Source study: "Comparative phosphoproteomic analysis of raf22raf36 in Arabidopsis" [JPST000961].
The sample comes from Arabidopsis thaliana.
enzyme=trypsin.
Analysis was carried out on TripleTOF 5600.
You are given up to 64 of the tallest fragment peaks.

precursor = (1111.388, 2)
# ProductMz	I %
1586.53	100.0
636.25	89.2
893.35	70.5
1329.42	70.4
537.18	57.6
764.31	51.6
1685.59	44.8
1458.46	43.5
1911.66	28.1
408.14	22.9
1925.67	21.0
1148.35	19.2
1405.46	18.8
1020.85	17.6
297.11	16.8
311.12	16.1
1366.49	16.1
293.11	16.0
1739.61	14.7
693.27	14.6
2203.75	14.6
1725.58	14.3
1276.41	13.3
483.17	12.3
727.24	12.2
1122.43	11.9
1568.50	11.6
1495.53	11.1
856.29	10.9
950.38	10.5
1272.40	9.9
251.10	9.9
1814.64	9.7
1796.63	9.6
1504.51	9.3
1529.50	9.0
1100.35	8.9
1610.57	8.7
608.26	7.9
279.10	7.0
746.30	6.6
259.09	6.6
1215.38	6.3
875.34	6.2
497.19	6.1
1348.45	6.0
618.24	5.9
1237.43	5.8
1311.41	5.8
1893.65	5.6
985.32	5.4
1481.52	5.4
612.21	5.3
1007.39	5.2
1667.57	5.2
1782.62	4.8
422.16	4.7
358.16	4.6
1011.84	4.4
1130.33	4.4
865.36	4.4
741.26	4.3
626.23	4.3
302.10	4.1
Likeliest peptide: DYEEVGAEGGDDEDDEGEEY
Confidence: likely, 75%
Other possibilities: DYEEVGAEGGDDEEDEGEDY (long shot, 20%)
Measured neutral mass: 2220.761 Da
Identified fragments (first sequence): a2 = 251.10; int. EE = 259.09; b2 = 279.10; y2-H2O = 293.11; int. DEG = 302.10; y2 = 311.12; int. EEV = 358.16; b3 = 408.14; y3-H2O = 422.16; y4 = 497.19; b4 = 537.18; a5 = 608.26; b5-H2O = 618.24; y5 = 626.23; b5 = 636.25; b6 = 693.27; y6 = 741.26; b7-H2O = 746.30; b7 = 764.31; y7 = 856.29; a8 = 865.36; b8-H2O = 875.34; b8 = 893.35; b9 = 950.38; y8 = 985.32; b10 = 1007.39; y9 = 1100.35; b11 = 1122.43; y10 = 1215.38; b12 = 1237.43; y11 = 1272.40; y12-H2O = 1311.41; y12 = 1329.42; b13 = 1366.49; y13 = 1458.46; b14 = 1481.52; y14 = 1529.50; y15-H2O = 1568.50; y15 = 1586.53; y16-H2O = 1667.57; y16 = 1685.59; b16 = 1725.58; b17 = 1782.62; y17-H2O = 1796.63; y17 = 1814.64; b18-H2O = 1893.65; b18 = 1911.66; y18-H2O = 1925.67